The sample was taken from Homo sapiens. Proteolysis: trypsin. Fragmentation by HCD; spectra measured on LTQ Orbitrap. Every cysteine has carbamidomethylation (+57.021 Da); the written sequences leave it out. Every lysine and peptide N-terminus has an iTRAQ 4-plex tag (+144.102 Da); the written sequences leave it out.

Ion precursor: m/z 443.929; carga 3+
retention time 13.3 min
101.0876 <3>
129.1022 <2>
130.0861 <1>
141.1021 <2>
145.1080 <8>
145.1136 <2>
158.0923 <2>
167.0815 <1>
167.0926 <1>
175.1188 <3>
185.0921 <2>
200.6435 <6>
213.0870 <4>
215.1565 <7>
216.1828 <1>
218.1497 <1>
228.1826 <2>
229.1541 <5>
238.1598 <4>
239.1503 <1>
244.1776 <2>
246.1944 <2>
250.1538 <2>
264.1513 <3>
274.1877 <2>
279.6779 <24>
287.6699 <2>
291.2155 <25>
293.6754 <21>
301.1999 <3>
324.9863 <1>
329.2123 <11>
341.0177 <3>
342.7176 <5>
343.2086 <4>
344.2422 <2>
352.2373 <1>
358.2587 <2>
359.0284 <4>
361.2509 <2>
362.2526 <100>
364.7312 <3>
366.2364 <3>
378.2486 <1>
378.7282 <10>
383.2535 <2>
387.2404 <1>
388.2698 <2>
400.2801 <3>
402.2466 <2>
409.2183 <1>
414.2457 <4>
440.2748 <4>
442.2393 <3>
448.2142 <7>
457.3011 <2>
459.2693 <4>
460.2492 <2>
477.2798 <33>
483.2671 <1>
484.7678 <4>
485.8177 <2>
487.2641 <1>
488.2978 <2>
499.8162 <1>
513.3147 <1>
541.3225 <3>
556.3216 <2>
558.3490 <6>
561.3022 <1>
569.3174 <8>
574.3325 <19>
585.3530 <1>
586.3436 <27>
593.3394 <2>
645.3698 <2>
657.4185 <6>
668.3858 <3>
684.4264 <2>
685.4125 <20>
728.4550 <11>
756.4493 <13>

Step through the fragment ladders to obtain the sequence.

The precursor appears at m/z 443.929 with charge 3+; its neutral mass is 1328.765 Da.

The y series is read from the C-terminus and starts from water plus a proton (19.018):
y1 291.2155: +272.1977 = K(+144.10)
y2 362.2526: +71.0371 = A
y3 477.2798: +115.0272 = D
y4 574.3325: +97.0527 = P
y5 645.3698: +71.0373 = A
Going from the last y ion to the whole peptide (MH+): 684.40 = a stretch of undetermined residues

b series (read from the N-terminus; start 1.007, a proton):
b1 244.1776: +243.1703 = V with the terminal +144.10
b2 400.2801: +156.1025 = R
b3 457.3011: +57.0210 = G
b4 586.3436: +129.0425 = E
b5 685.4125: +99.0689 = V
b6 756.4493: +71.0368 = A

VRGEVAPDAK is the matched peptide, and its calculated mass is 1328.766 Da.

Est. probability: 0.99
Labelled peaks: 362.2526 [y2], 477.2798 [y3], 586.3436 [b4], 291.2155 [y1], 293.6754 [b4++], 685.4125 [b5], 574.3325 [y4], 756.4493 [b6], 728.4550 [a6], 378.7282 [b6++], 145.1080 [cleaved tag], 569.3174 [b4-NH3], 558.3490 [a4], 657.4185 [a5], 200.6435 [b2++], 229.1541 [b3++], 343.2086 [b5++], 440.2748 [b3-NH3], 459.2693 [y3-H2O], 213.0870 [internal PD], 484.7678 [b8++], 668.3858 [b5-NH3], 442.2393 [internal RGEV], 400.2801 [b2], 383.2535 [b2-NH3], 344.2422 [y2-H2O], 460.2492 [y3-NH3], 274.1877 [y1-NH3], 244.1776 [b1], 457.3011 [b3], 185.0921 [internal PD-CO], 556.3216 [y4-H2O], 645.3698 [y5], 287.6699 [y4++], 216.1828 [a1]